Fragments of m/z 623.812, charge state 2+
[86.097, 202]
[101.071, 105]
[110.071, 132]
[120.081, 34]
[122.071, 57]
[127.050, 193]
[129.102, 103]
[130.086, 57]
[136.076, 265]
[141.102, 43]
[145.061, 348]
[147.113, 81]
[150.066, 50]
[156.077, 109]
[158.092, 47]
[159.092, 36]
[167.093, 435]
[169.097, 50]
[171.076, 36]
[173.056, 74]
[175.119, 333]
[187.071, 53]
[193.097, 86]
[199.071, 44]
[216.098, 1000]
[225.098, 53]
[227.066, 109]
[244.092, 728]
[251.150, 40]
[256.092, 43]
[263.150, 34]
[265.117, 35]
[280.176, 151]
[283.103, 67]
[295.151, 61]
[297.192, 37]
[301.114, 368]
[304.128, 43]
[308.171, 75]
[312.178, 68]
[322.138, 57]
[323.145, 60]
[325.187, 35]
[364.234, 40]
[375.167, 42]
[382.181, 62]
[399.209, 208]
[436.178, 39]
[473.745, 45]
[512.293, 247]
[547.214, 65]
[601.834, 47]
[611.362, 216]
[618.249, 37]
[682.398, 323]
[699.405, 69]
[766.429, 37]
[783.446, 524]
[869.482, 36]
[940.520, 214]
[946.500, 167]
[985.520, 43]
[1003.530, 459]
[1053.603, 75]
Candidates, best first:
* [Carbamidomethyl]-DAGYTAVISHR - likely
* D[Carbamidomethyl]AGYTAVISHR - long shot
The site of the modification is ambiguous.
Species: Escherichia coli | Neutral mass: 1245.609 Da
Matched peaks for the leading candidate: a2+ at 216.098 | b2+ at 244.092 | y7+ at 783.446 | y9+ at 1003.530 | b3+ at 301.114 | a1+ at 145.061 | y1+ at 175.119 | y6+ at 682.398 | Y immonium at 136.076 | y4+ at 512.293 | y5+ at 611.362 | y3+ at 399.209 | L/I immonium at 86.097 | y8+ at 946.500 | H immonium at 110.071 | b1+ at 173.056 | y2+ at 312.178 | b3-H2O+ at 283.103 | b5-H2O+ at 547.214 | y3-NH3+ at 382.181 | y2-NH3+ at 295.151 | internal-GYT at 322.138 | internal-SH at 225.098 | y1-NH3+ at 158.092 | y9-H2O+ at 985.520 | internal-GYT-H2O at 304.128 | b6-H2O+ at 618.249 | internal-YT at 265.117

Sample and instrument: The sample originates from Escherichia coli. Peptides were produced with trypsin as the protease. Acquisition details: instrument Q Exactive, fragmentation HCD.